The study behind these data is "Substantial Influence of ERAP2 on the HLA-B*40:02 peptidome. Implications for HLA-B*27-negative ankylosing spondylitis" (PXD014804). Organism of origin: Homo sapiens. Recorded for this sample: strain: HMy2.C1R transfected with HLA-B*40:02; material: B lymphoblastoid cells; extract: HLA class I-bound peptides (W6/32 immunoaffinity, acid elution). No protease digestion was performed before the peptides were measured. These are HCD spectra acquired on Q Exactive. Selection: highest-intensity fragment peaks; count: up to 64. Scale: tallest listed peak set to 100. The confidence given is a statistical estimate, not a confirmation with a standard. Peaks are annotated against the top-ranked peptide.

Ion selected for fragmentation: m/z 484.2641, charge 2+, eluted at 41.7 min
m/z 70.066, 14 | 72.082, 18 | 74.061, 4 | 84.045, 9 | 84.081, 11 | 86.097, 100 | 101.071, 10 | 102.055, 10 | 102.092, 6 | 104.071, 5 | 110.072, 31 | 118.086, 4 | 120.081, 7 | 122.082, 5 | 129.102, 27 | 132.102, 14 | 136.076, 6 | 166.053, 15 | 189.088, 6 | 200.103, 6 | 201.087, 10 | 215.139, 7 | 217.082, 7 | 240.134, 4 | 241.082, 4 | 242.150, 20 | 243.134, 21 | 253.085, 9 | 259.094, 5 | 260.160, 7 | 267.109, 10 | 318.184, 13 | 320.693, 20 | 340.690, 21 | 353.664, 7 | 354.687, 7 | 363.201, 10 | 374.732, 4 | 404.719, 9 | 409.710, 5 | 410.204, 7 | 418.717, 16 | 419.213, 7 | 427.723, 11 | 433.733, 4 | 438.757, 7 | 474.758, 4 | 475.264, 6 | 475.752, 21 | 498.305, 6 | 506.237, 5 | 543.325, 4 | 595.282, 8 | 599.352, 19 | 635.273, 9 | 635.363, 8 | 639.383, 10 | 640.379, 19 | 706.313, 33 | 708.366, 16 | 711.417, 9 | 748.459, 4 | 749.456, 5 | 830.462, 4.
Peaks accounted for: 86.097 (immonium L/I); 110.072 (immonium H); 243.134 (y(2)-NH3); 475.752 (precursor-NH3^2); 242.150 (y(2)-H2O); 418.717 (b(7)^2); 708.366 (b(6)); 132.102 (y(1)); 84.081 (immonium K-NH3); 101.071 (immonium Q); 102.055 (immonium E); 267.109 (b(2)); 84.045 (immonium E-H2O); 595.282 (b(5)); 354.687 (b(6)^2); 260.160 (y(2)); 410.204 (b(7)-NH3^2); 475.264 (precursor-H2O^2); 409.710 (b(7)-H2O^2); 506.237 (b(4)-H2O); 830.462 (y(7))
Plausible peptides:
* HEKEALQL [99%]
Mods: none
Formula: C42H70N12O14
Theoretical neutral mass: 966.5134 Da
Precursor error: +0.2 ppm
Intensity explained: 45%
Cleavages seen: 5 of 7
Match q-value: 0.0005
From protein: 26S proteasome non-ATPase regulatory subunit 1 (PSMD1, Q99460)
Position in protein: 415-422
Order taken from the database: K3-A5